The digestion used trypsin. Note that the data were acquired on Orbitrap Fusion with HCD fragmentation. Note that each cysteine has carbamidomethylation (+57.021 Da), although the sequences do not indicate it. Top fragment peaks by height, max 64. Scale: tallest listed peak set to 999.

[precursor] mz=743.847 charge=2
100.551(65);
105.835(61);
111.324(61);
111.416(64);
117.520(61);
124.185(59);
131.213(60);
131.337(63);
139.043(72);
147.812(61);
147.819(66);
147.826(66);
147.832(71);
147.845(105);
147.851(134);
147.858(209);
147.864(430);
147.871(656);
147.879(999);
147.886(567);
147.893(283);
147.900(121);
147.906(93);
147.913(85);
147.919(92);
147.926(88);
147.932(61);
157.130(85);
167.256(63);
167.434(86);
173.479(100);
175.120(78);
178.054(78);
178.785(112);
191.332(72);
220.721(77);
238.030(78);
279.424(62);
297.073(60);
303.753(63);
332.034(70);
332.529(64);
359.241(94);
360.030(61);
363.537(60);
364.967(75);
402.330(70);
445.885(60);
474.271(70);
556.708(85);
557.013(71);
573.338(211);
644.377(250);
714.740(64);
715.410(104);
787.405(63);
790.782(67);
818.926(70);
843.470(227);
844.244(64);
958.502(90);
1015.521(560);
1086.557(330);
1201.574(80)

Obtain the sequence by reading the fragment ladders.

Precursor: m/z 743.847; charge: 2+; neutral mass: 1485.679 Da.

The y series is read from the C-terminus and starts from water plus a proton (19.018):
y1 175.120: +156.102 = R
y3 359.241: +184.121 = a gap (could be A + L/I, in either order)
y4 474.271: +115.030 = D
y5 573.338: +99.067 = V
y6 644.377: +71.039 = A
y7 715.410: +71.033 = A
y8 843.470: +128.060 = Q
y9 958.502: +115.032 = D
y10 1015.521: +57.019 = G
y11 1086.557: +71.036 = A
y12 1201.574: +115.017 = D
How far from the last y ion to MH+? 285.11 = a gap, not read here

Putting the steps together: <gap 285.11>DAGDQAAVD<gap 184.121>R. This is not a full sequence.

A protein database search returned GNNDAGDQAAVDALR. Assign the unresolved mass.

GNN weighs 285.107, for the gap of 285.11.
AL weighs 184.121, for the gap of 184.121.
Its calculated mass is 1485.681 Da, and the precursor gives 1485.679.

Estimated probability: 0.99
Fragment ions: 175.12 y1, 359.24 y3, 474.27 y4, 573.34 y5, 644.38 y6, 715.41 y7, 843.47 y8, 958.50 y9, 1015.52 y10, 1086.56 y11, 1201.57 y12